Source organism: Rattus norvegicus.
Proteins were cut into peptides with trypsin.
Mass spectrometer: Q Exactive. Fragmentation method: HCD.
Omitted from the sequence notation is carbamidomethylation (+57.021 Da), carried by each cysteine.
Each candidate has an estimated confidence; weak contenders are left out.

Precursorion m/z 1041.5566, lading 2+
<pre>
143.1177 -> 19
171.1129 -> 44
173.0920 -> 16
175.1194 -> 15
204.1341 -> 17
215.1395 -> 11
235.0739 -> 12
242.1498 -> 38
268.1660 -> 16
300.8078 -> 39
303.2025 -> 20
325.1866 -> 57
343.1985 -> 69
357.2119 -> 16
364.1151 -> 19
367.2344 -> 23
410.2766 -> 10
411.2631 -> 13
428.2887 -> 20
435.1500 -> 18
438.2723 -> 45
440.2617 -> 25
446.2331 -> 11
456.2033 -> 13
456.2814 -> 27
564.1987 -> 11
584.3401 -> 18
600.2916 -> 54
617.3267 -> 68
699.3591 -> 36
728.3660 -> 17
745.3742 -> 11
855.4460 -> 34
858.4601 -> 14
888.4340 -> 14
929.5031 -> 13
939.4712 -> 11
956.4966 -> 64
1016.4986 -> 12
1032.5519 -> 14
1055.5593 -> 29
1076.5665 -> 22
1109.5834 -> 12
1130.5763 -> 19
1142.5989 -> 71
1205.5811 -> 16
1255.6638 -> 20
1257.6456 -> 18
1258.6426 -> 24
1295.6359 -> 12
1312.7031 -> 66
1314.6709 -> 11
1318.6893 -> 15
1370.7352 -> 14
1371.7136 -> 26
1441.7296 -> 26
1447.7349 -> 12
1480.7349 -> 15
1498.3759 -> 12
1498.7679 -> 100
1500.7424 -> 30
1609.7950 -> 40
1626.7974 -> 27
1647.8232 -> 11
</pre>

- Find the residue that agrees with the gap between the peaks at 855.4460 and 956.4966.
  Subtraction gives 101.0506, which matches the residue mass of threonine (T) (101.0477).

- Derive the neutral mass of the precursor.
  In daltons, 2081.099, from (m/z − 1.00728) × 2.

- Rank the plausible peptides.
  AVATLQGEGLSVTGVVCHVGK (prob. 0.99)

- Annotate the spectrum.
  {"a2": 143.1177, "b2": 171.1129, "internal-AT": 173.0920, "y2": 204.1341, "internal-TL": 215.1395, "b3": 242.1498, "y3": 303.2025, "b4-H2O": 325.1866, "b4": 343.1985, "internal-GLSV": 357.2119, "a5": 428.2887, "b5-H2O": 438.2723, "y4": 440.2617, "b5": 456.2814, "b6": 584.3401, "y5": 600.2916, "y6": 699.3591, "y8": 855.4460, "y9-NH3": 939.4712, "y9": 956.4966, "p-H2O(2+)": 1032.5519, "y10": 1055.5593, "b12-NH3": 1109.5834, "y11": 1142.5989, "y13": 1312.7031, "y15": 1498.7679, "y16-NH3": 1609.7950}
Another precursor seems to contribute: VTTM[Oxidation]DAELEFAIQPNTTGK, 2+, precursor 1041.51. Ions: y6 617.3267, y9 929.5031, y10 1076.5665, y13 1447.7349